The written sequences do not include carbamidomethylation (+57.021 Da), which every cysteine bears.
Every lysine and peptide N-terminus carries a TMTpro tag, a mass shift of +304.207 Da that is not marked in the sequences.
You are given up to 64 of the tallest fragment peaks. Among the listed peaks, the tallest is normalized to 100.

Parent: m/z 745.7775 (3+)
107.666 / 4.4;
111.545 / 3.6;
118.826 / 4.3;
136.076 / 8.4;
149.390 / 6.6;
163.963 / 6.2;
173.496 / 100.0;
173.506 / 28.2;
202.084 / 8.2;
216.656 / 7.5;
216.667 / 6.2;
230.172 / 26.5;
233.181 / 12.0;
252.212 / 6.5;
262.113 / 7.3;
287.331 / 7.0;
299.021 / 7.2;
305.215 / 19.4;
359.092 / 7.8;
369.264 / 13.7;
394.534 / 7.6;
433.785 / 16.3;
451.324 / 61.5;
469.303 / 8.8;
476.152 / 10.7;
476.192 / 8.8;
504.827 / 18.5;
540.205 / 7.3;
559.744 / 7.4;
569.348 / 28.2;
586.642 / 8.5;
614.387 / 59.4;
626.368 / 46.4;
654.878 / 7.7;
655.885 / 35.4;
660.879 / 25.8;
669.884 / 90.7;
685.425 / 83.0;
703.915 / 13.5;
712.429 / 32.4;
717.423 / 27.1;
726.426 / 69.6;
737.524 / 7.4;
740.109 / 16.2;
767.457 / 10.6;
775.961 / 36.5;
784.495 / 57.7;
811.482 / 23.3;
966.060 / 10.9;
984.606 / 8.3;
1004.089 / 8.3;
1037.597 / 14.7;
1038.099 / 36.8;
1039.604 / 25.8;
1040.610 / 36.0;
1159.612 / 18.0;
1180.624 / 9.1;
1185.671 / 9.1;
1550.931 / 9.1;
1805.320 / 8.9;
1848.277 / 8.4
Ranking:
1. KEAAENSLVAYK [99%]
Modifications: only the fixed ones
Chemical formula: C82[13C]21H170N18[15N]6O29
Precursor mass error: +0.6 ppm
Share of listed intensity explained: 56%
Bond coverage: 11 of 11
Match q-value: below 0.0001
Protein match: 14-3-3 protein epsilon (Ywhae, P62259)
Position in protein: 142-153
Protein's organism: Mus musculus
Peaks accounted for:
107.666 / 4.4 "unknown";
111.545 / 3.6 "unknown";
118.826 / 4.3 "unknown";
136.076 / 8.4 "Y immonium";
149.390 / 6.6 "unknown";
163.963 / 6.2 "unknown";
173.496 / 100.0 "unknown";
173.506 / 28.2 "unknown";
202.084 / 8.2 "int(NS)";
216.656 / 7.5 "unknown";
216.667 / 6.2 "unknown";
230.172 / 26.5 "unknown";
233.181 / 12.0 "unknown";
252.212 / 6.5 "unknown";
262.113 / 7.3 "unknown";
287.331 / 7.0 "unknown";
299.021 / 7.2 "unknown";
305.215 / 19.4 "tag ion";
359.092 / 7.8 "unknown";
369.264 / 13.7 "b1(2+)";
394.534 / 7.6 "unknown";
433.785 / 16.3 "b2(2+)";
451.324 / 61.5 "y1";
469.303 / 8.8 "b3(2+)";
476.152 / 10.7 "unknown";
476.192 / 8.8 "unknown";
504.827 / 18.5 "b4(2+)";
540.205 / 7.3 "unknown";
559.744 / 7.4 "unknown";
569.348 / 28.2 "b5(2+)";
586.642 / 8.5 "unknown";
614.387 / 59.4 "y2";
626.368 / 46.4 "b6(2+)";
654.878 / 7.7 "unknown";
655.885 / 35.4 "unknown";
660.879 / 25.8 "b7-18(2+)";
669.884 / 90.7 "b7(2+)";
685.425 / 83.0 "y3";
703.915 / 13.5 "unknown";
712.429 / 32.4 "unknown";
717.423 / 27.1 "b8-18(2+)";
726.426 / 69.6 "b8(2+)";
737.524 / 7.4 "b1";
740.109 / 16.2 "prec-17(3+)";
767.457 / 10.6 "unknown";
775.961 / 36.5 "b9(2+)";
784.495 / 57.7 "y4";
811.482 / 23.3 "b10(2+)";
966.060 / 10.9 "unknown";
984.606 / 8.3 "y6";
1004.089 / 8.3 "unknown";
1037.597 / 14.7 "unknown";
1038.099 / 36.8 "unknown";
1039.604 / 25.8 "unknown";
1040.610 / 36.0 "unknown";
1159.612 / 18.0 "unknown";
1180.624 / 9.1 "unknown";
1185.671 / 9.1 "unknown";
1550.931 / 9.1 "b9";
1805.320 / 8.9 "unknown";
1848.277 / 8.4 "unknown"

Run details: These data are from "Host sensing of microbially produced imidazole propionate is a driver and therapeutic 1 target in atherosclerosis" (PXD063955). Species: Mus musculus. The enzyme used for digestion was trypsin. Which instrument and fragmentation? Orbitrap Fusion and HCD.